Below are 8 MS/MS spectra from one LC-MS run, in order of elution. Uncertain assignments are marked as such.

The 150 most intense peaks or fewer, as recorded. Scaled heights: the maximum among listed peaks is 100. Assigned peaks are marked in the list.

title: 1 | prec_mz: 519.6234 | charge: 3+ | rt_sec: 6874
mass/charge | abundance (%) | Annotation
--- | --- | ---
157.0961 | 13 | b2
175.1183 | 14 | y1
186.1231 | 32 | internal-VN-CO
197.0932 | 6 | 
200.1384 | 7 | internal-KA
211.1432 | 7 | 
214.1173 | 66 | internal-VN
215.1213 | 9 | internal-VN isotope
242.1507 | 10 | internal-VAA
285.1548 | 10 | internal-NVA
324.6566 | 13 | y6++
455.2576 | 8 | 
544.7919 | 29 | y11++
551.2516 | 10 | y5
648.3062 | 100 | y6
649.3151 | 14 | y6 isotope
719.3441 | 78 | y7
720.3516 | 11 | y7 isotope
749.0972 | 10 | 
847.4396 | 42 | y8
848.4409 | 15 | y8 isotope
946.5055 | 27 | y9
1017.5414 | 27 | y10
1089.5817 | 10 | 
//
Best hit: GVVNVAAVKAPGFGDR
Assignment confidence: 0.99
Chemical formula: C69H113N21O20
Calculated mass: 1555.8471 Da
Intensity explained: 93%
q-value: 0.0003

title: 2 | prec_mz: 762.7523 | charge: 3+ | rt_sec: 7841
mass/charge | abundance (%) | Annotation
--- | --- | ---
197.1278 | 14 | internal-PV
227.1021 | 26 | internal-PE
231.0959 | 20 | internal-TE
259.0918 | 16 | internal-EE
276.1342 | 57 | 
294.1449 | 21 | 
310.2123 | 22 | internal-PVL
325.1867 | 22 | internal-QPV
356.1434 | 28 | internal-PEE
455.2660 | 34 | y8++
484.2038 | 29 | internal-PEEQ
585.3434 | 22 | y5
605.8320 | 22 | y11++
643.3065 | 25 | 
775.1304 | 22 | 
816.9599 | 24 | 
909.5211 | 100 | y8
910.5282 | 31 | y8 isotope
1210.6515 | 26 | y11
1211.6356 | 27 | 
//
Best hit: VAPEEQPVLLTEAPLNPKANR
Assignment confidence: 0.60
Lower-ranked matches: none of these [0.40]

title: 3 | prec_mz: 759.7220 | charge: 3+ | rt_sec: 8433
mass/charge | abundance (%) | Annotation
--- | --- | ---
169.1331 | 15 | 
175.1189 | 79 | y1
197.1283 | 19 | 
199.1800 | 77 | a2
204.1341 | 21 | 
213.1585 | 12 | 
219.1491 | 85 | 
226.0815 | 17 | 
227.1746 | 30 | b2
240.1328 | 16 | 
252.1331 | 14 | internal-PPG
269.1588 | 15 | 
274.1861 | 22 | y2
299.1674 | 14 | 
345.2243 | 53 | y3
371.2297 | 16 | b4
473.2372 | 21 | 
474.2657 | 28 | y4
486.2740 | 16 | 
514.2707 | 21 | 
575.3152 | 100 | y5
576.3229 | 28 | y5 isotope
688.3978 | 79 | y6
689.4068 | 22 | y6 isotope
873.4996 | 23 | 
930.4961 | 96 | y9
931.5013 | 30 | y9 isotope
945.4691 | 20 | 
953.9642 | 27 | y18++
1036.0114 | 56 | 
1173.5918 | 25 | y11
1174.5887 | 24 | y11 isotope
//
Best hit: LIGSPPGYVGYNEGGQLTEAVR
Assignment confidence: 0.90
Chemical formula: C101H157N27O33
Calculated mass: 2276.1437 Da
Intensity explained: 67%
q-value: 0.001

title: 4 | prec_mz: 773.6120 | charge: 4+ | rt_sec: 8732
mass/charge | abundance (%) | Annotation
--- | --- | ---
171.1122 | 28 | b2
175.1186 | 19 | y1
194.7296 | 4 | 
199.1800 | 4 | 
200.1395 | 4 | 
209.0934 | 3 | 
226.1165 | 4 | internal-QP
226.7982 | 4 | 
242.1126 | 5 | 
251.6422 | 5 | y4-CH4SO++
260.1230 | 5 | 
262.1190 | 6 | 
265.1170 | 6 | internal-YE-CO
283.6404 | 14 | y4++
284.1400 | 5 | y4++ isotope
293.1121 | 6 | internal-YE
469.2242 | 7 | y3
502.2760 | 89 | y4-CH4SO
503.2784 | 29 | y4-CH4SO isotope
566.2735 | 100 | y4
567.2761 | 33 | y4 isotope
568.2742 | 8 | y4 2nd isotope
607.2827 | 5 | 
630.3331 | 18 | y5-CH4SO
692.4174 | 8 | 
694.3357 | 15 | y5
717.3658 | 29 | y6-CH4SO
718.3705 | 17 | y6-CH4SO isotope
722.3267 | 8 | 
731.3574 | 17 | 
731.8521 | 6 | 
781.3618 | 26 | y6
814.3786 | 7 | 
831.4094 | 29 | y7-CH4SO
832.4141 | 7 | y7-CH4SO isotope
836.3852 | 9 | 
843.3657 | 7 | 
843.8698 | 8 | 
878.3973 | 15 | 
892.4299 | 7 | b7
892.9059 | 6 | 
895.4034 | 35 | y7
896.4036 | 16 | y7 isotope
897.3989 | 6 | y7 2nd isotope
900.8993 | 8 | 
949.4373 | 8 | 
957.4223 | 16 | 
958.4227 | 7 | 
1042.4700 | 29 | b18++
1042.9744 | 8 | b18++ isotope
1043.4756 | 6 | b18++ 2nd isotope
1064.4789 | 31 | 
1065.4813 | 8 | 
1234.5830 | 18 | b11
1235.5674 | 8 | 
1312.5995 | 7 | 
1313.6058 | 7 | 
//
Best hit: AVYEC[Carbamidomethyl]LRGGLDFTKDDENINSQPFM[Oxidation]R
Assignment confidence: 0.90
Chemical formula: C132H203N37O45S2
Calculated mass: 3090.4175 Da
Intensity explained: 73%
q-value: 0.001

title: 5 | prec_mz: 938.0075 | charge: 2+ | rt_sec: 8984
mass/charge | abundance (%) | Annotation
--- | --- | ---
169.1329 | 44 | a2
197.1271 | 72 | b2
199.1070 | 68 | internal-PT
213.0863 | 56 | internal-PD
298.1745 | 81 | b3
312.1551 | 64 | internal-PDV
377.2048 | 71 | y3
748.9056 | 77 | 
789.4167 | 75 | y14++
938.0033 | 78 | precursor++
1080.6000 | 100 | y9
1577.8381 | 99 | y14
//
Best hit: VPTPDVSVVDLTFKTEK
Assignment confidence: 0.90
Chemical formula: C85H139N19O28
Calculated mass: 1874.0037 Da
Intensity explained: 91%
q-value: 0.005

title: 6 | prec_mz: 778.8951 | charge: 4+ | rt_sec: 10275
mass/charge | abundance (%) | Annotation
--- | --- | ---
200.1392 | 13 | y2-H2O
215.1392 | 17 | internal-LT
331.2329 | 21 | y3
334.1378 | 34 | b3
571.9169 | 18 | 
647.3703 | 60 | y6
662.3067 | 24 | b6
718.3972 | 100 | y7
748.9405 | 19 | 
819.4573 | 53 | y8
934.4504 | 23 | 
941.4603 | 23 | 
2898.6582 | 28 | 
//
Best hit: ADFAKEIGTPIIM[Oxidation]HDYLTGGFTANTTLAK
Assignment confidence: 0.60
Lower-ranked matches: none of these [0.40]

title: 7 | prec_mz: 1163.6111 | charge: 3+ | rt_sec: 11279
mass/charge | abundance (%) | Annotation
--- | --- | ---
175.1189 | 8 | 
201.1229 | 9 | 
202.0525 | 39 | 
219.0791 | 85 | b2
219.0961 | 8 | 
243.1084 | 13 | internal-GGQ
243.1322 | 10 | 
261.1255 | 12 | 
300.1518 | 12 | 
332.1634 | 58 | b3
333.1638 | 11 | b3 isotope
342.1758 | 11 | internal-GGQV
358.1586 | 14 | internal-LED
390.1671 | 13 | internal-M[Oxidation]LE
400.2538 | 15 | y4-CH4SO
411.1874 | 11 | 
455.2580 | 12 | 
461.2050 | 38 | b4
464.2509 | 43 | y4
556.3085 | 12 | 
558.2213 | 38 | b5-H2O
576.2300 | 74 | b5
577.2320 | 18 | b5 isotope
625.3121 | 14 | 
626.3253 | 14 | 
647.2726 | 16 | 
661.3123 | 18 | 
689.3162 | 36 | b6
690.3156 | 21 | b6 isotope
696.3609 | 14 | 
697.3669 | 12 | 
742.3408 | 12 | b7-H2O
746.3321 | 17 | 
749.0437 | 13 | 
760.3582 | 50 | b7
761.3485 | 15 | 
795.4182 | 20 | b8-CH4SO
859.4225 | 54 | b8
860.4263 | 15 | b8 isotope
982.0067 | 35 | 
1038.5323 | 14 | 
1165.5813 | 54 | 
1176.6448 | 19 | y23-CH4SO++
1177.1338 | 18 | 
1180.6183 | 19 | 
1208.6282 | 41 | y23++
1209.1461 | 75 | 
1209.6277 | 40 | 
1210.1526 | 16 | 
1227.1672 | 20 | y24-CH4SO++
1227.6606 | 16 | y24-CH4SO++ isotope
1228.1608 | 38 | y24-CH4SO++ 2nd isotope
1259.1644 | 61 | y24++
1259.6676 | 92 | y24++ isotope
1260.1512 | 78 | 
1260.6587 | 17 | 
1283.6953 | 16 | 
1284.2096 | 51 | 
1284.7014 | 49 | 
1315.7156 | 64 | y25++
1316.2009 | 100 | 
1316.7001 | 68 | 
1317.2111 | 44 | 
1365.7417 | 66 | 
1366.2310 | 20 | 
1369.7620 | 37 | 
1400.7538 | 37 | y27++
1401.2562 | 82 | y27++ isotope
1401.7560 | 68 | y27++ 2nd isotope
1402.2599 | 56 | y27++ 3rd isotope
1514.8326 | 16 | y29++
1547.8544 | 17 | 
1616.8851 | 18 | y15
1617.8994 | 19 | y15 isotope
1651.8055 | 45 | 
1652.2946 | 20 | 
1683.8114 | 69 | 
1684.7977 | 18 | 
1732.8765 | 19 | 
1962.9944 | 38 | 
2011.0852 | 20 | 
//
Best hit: AM[Oxidation]LEDIAVLTGGQVITEDAGLKLENAKLDM[Oxidation]LGK
Assignment confidence: 0.90
Chemical formula: C150H258N38O52S2
Calculated mass: 3487.8154 Da
Intensity explained: 49%
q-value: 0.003

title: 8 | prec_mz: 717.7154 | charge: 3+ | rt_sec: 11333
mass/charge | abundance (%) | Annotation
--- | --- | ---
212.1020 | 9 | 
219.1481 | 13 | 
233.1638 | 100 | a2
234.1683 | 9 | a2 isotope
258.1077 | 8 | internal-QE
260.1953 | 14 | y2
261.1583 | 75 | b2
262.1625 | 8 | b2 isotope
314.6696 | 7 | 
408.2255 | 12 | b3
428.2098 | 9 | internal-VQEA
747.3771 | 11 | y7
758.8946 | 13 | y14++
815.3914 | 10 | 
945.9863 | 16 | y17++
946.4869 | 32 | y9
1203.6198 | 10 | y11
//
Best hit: FLFVQEAIEKAQAETGEIK
Assignment confidence: 0.90
Chemical formula: C98H155N23O31
Calculated mass: 2150.1259 Da
Intensity explained: 89%
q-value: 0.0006

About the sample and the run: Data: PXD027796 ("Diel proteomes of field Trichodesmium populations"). Field populations of the nitrogen-fixing cyanobacterium Trichodesmium were sampled over a diel cycle in the subtropical Atlantic to follow day-night oscillations of the proteome. Colonies were collected in biological triplicate at several time points, and the study asks how photosynthesis and nitrogen fixation can occur together during the day. Hand-picked colonies rinsed in filtered seawater, collected on 0.2 µm filters and flash frozen; SDS protein extraction, tube-gel trypsin digestion; 4 h C18 nanoLC gradient on a Q Exactive HF, MS1 m/z 380-1280, data-dependent acquisition. Sample conditions: organism: Trichodesmium; material: colonies of mixed morphology; setting: open ocean surface, subtropical Atlantic; extract: SDS protein extract, tryptic digest. Protease for the digest: trypsin. MS instrument: Q Exactive HF.